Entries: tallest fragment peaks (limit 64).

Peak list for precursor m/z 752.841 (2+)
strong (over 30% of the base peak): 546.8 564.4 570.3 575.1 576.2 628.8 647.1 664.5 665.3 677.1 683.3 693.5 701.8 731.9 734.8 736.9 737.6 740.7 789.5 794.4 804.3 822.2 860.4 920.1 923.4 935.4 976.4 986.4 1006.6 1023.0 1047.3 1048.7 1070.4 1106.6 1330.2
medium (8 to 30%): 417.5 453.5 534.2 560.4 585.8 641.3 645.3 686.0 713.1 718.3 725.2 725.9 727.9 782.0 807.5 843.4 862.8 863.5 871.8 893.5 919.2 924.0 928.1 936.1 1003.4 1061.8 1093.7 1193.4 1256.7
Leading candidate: FTYSALEEEMER (confident)
Modified residues: none
Theoretical neutral mass: 1503.6552 Da
Matched intensity: 16%
Taxon: Homo sapiens
Specificity: one end was not made by the enzyme
Stretches of unproven order: F1-T2, Y3-S4, M10-R12
What each peak is: y4 at 564.4, b5 at 570.3, y10(2+) at 628.8, b6 at 683.3, y6 at 822.2, y7 at 935.4, y8 at 1006.6, b9 at 1070.4, y10 at 1256.7

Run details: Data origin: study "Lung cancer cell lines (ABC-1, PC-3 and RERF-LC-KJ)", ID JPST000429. Sample: Homo sapiens. Sample details: strain: ABC-1; material: cells; health: lung adenocarcinoma. Peptides were generated by digestion with trypsin. Acquired on LTQ Orbitrap with CID. Low-resolution MS/MS; allow 0.5 m/z on fragment masses.